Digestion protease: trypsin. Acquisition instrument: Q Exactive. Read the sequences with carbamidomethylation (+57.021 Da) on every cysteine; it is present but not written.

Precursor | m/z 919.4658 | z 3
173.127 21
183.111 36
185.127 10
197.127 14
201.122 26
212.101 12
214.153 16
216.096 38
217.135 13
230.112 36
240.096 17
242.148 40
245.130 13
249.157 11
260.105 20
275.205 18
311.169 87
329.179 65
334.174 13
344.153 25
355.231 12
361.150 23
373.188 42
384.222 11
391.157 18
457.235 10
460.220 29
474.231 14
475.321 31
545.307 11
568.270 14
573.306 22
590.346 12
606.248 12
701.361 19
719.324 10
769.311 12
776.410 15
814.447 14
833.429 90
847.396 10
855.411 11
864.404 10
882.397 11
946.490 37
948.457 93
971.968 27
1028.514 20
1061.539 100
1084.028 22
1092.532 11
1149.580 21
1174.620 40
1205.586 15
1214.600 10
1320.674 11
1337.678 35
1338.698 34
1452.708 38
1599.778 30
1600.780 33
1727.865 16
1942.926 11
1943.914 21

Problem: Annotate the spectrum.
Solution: 275.205 y2 +KK; 475.321 y4 +SL; 590.346 y5 +D; 776.410 y7 +GE; 833.429 y8 +G; 948.457 y9 +D; 1061.539 y10 +I; 1174.620 y11 +I; 1337.678 y12 +Y; 1452.708 y13 +D; 1599.778 y14 +F; 1942.926 y17 +SQQ; 971.968 y17++; 1028.514 y18++ +I; 1092.532 y19++ +Q; 1214.600 y21++ +ML; 201.122 b2 +VT; 329.179 b3 +Q; 460.220 b4 +M; 573.306 b5 +L; 701.361 b6 +Q; 814.447 b7 +I; 855.411 y15-H2O++; 1084.028 y19-NH3++; 1205.586 y21-H2O++; 183.111 b2-H2O; 311.169 b3-H2O; 173.127 a2; 545.307 a5; 212.101 internal TQ-H2O; 214.153 internal LQ-CO; 216.096 internal SQ; 217.135 internal ML-CO; 230.112 internal TQ; 242.148 internal LQ; 245.130 internal ML; 260.105 internal QM; 344.153 internal SQQ; 355.231 internal LQI; 361.150 internal TQM; 373.188 internal QML; 391.157 internal QFD; 457.235 internal QISQ; 1600.780 y14 M+1; 1943.914 y17 M+1

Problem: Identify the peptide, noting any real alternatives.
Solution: VTQMLQISQQFDYIIDGGEDSLKK
ID confidence: 0.99

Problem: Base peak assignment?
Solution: m/z 1061.539, ion y10, the last 10 residues (IDGGEDSLKK), charge 1+.

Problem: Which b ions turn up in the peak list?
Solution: b2, b3, b4, b5, b6 and b7.